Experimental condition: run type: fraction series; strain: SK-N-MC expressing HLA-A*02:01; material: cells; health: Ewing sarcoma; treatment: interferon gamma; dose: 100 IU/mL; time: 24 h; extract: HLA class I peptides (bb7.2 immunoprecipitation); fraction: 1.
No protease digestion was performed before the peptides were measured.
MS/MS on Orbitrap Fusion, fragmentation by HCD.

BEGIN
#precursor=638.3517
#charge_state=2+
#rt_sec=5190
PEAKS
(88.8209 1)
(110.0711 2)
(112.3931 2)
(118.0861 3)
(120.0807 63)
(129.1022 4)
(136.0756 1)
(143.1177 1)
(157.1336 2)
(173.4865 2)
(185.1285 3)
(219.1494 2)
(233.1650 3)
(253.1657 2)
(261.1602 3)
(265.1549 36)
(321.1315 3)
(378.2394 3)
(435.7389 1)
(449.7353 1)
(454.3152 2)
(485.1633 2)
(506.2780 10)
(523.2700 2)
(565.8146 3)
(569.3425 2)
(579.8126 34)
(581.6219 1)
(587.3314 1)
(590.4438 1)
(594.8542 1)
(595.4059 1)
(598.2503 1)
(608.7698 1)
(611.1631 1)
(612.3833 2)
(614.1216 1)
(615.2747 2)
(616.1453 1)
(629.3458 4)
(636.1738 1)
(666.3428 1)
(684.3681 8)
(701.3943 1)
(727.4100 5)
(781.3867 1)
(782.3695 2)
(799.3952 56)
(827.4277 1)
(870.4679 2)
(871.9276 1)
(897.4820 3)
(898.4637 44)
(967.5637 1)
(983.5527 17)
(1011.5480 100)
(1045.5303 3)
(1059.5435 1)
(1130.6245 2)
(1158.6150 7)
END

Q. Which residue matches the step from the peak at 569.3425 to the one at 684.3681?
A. Gap: 115.0256 | Match: aspartate (D) | Residue mass: 115.0269

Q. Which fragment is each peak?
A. {"1011.5480": "b9+", "120.0807": "immonium F", "799.3952": "b7+", "898.4637": "b8+", "265.1549": "y2+", "579.8126": "b10++", "983.5527": "a9+", "506.2780": "b9++", "684.3681": "b6+", "1158.6150": "b10+", "629.3458": "prec-H2O++", "378.2394": "y3+", "233.1650": "int. LF-CO", "118.0861": "y1+", "261.1602": "int. LF", "185.1285": "b2+", "157.1336": "a2+", "870.4679": "a8+", "569.3425": "b5+", "1130.6245": "a10+", "454.3152": "b4+", "782.3695": "b7-NH3+", "449.7353": "b8++", "781.3867": "b7-H2O+"}

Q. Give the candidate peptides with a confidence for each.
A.
1. ALIRDDDVLFV (99%)

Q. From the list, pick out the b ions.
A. b2, b4, b5, b6, b7, b8, b9 and b10.

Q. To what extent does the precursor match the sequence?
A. The deviation from the calculated m/z of 638.3508 is +1.4 ppm.

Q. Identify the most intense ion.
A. Ion b9+ is the peak at m/z 1011.5480: the first 9 residues (ALIRDDDVL), charge 1+.